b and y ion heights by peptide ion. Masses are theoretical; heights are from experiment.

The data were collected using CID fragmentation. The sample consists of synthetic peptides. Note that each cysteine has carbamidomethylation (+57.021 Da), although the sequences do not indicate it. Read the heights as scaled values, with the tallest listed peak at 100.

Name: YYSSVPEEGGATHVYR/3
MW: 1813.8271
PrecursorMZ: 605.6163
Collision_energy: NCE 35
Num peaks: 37
169.595 1 y2++
175.119 1 y1
219.129 1 y3++
287.658 3 y4++
327.134 100 b2
338.182 13 y2
373.701 1 y6++
402.212 3 y7++
414.166 19 b3
430.722 11 y8++
437.251 12 y3
495.244 20 y9++
501.198 5 b4
559.765 9 y10++
574.310 14 y4
600.266 1 b5
608.291 27 y11++
675.357 16 y5
697.319 1 b6
701.341 52 y13++
739.333 1 b14++
803.416 9 y7
820.865 1 b15++
826.362 23 b7
826.389 23 y15++
860.437 24 y8
955.404 1 b8
989.480 26 y9
1012.426 1 b9
1069.447 1 b10
1118.522 5 y10
1140.484 1 b11
1215.575 3 y11
1241.532 1 b12
1314.644 1 y12
1401.676 1 y13
1477.659 1 b14

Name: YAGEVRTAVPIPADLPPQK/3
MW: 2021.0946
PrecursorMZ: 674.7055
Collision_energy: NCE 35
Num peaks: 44
235.108 3 b2
235.142 3 y4++
275.171 2 y2
292.129 1 b3
338.674 1 b6++
349.198 1 y6++
372.224 1 y3
384.716 1 y7++
389.198 3 b7++
421.172 3 b4
424.717 4 b8++
433.243 100 y8++
469.277 19 y4
474.251 20 b9++
489.785 3 y9++
520.240 2 b5
522.777 26 b10++
538.311 57 y10++
579.319 77 b11++
582.361 18 y5
587.845 14 y11++
623.364 43 y12++
627.846 6 b12++
663.364 41 b13++
697.388 8 y6
720.878 6 b14++
768.425 11 y7
777.389 34 b7
777.420 34 b15++
801.472 5 y15++
825.946 5 b16++
848.426 12 b8
865.478 73 y8
874.473 5 b17++
894.504 14 y17++
938.502 10 b18++
947.495 50 b9
978.562 2 y9
1044.547 1 b10
1075.615 19 y10
1157.631 43 b11
1174.683 2 y11
1245.720 1 y12
1440.748 1 b14

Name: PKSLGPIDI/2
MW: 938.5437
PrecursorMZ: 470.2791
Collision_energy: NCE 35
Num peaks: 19
132.102 1 y1
226.155 6 b2
242.150 1 b5++
247.129 18 y2
290.676 1 b6++
313.187 1 b3
347.218 7 b7++
360.213 1 y3
404.732 100 b8++
426.271 9 b4
457.266 5 y4
483.293 5 b5
514.287 11 y5
580.345 2 b6
627.371 2 y6
693.429 31 b7
714.403 6 y7
808.456 10 b8
842.498 4 y8

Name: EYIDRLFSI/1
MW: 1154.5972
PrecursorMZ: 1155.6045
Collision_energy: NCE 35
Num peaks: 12
366.202 1 y3
406.197 1 b3
479.286 1 y4
521.224 1 b4
635.388 100 y5
677.325 18 b5
750.414 6 y6
790.409 4 b6
863.499 2 y7
937.478 12 b7
1024.510 60 b8
1026.562 62 y8

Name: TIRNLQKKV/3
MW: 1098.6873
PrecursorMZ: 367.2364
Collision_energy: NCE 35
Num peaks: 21
118.086 4 y1
186.124 1 b3++
215.139 8 b2
243.145 4 b4++
246.181 11 y2
251.671 1 y4++
299.687 8 b5++
308.213 18 y5++
363.716 1 b6++
371.240 1 b3
374.276 11 y3
427.764 5 b7++
443.285 100 y7++
485.283 21 b4
491.811 49 b8++
499.827 20 y8++
598.367 6 b5
615.419 2 y5
726.426 8 b6
729.462 1 y6
854.521 7 b7

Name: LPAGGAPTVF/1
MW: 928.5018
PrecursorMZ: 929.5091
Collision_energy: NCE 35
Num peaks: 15
265.155 1 y2
282.181 1 b3
339.203 1 b4
366.202 2 y3
396.224 2 b5
463.255 36 y4
467.261 48 b6
534.292 9 y5
564.314 2 b7
591.314 1 y6
648.335 4 y7
665.362 10 b8
719.372 5 y8
764.430 100 b9
816.425 11 y9

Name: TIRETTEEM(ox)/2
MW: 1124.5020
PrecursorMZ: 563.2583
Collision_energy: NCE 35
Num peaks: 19
166.053 16 y1
215.139 8 b2
295.096 25 y2
371.240 26 b3
416.214 1 b7++
424.138 9 y3
456.192 3 y7++
480.735 11 b8++
500.283 10 b4
512.734 2 y8++
525.186 26 y4
601.330 35 b5
626.234 6 y5
702.378 38 b6
755.276 13 y6
831.421 92 b7
911.378 38 y7
960.463 100 b8
1024.462 1 y8

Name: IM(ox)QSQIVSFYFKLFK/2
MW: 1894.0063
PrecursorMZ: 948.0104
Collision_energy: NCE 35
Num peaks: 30
294.181 4 y2
389.185 10 b3
407.265 10 y3
476.217 5 b4
535.360 7 y4
540.300 13 y8++
589.834 20 y9++
604.276 18 b5
682.429 13 y5
710.405 6 y11++
717.360 29 b6
801.423 45 b13++
816.428 47 b7
845.492 40 y6
874.958 22 b14++
891.468 19 y14++
903.460 41 b8
992.560 26 y7
1050.529 8 b9
1079.592 100 y8
1178.661 56 y9
1213.592 11 b10
1291.745 31 y10
1360.661 16 b11
1419.803 25 y11
1488.755 4 b12
1506.836 19 y12
1601.840 10 b13
1634.894 21 y13
1748.908 4 b14

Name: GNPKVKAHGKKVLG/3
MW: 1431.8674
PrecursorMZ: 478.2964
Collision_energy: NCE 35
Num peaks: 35
172.072 5 b2
189.123 2 y2
199.113 1 b4++
269.124 1 b3
272.694 1 y5++
288.192 1 y3
301.205 2 y6++
348.214 1 b7++
369.735 9 y7++
397.219 3 b4
405.253 7 y8++
416.287 2 y4
416.743 12 b8++
445.254 4 b9++
469.301 11 y9++
496.288 4 b5
509.301 3 b10++
518.835 25 y10++
544.382 3 y5
573.349 6 b11++
582.882 10 y11++
601.403 8 y6
622.883 14 b12++
624.383 3 b6
631.409 100 y12++
679.425 2 b13++
688.430 1 y13++
695.420 1 b7
738.462 2 y7
809.499 1 y8
832.479 1 b8
889.500 1 b9
937.594 1 y9
1036.663 1 y10
1145.690 1 b11

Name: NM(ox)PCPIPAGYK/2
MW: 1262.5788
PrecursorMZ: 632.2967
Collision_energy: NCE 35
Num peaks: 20
262.086 24 b2
310.176 1 y2
359.138 1 b3
367.198 1 y3
373.216 1 y7++
438.235 1 y4
501.758 27 y9++
519.169 3 b4
535.287 13 y5
575.275 3 y10++
616.222 1 b5
648.372 1 y6
729.306 5 b6
745.424 13 y7
826.359 1 b7
897.396 1 b8
905.455 1 y8
954.417 1 b9
1002.508 100 y9
1117.480 1 b10

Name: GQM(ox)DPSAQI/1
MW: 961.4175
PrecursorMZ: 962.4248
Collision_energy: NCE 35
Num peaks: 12
331.198 1 y3
333.123 1 b3
418.230 1 y4
448.150 3 b4
515.282 49 y5
545.202 1 b5
630.309 11 y6
632.234 8 b6
703.272 71 b7
777.345 14 y7
831.330 100 b8
905.403 1 y8